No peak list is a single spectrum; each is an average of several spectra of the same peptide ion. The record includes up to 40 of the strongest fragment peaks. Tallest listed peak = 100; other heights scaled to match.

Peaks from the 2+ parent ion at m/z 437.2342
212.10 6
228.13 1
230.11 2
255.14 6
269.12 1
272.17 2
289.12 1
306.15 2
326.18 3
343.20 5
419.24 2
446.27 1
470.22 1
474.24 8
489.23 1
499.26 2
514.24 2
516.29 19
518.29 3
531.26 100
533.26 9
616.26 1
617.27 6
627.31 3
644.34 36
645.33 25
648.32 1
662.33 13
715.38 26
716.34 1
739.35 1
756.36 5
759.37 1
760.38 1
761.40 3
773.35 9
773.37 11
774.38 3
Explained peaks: [(272.17, "y2 +PR"), (474.24, "y4 +MA"), (644.34, "y6 +IG"), (715.38, "y7 +A"), (230.11, "b3 +GTA"), (255.14, "y2-NH3"), (326.18, "y3-NH3"), (514.24, "y5-NH3"), (627.31, "y6-NH3"), (212.10, "b3-H2O")]
Ranked matches:
- GTAIGMAPR [99%]
PTMs: none; Molecular formula: C36H64N12O11S; Calculated mass: 872.4538 Da; Matched intensity: 29%

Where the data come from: The origin of the sample is Zea mays. Fragmentation was carried out by CID.